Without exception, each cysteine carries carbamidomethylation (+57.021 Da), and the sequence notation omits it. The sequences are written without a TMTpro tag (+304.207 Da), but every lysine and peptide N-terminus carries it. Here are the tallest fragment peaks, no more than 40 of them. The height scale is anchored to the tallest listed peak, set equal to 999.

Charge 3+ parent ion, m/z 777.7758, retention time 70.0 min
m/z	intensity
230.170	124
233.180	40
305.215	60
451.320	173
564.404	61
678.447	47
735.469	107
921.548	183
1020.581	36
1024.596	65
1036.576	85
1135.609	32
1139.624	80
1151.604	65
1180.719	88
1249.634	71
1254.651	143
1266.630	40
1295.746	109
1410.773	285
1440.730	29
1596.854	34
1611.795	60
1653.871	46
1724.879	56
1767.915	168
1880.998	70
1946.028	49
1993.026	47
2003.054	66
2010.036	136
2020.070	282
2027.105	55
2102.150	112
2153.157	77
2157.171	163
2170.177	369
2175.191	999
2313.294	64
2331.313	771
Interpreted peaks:
451.320,y1
564.404,y2
678.447,y3
735.469,y4
921.548,y5
1036.576,y6
1151.604,y7
1266.630,y8
1180.719,b6
1295.746,b7
1410.773,b8
1596.854,b9
1653.871,b10
1767.915,b11
1880.998,b12
2331.313,p
305.215,tag ion
Sequence: GGTLKDDDWGNIK
Estimated confidence: almost certain
Modifications: only the fixed ones; Elemental formula: C85[13C]21H170N20[15N]6O31; Theoretical neutral mass: 2330.3052 Da; Precursor error: +0.2 ppm; Intensity explained: 43%; Protein: Ubiquitin carboxyl-terminal hydrolase (Usp14, Q5U2N2); Protein's organism: Rattus norvegicus; Residues whose order the peaks leave open: G1-K5

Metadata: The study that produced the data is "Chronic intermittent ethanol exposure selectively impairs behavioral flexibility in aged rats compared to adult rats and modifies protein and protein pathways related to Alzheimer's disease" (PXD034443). The material is from Rattus norvegicus. The sample: material: hippocampus; time: young adult (8 weeks old at start); tmt mix: ethanol gavage and water gavage rats; fraction: 5. Proteins were digested with trypsin. Spectra from Q Exactive HF.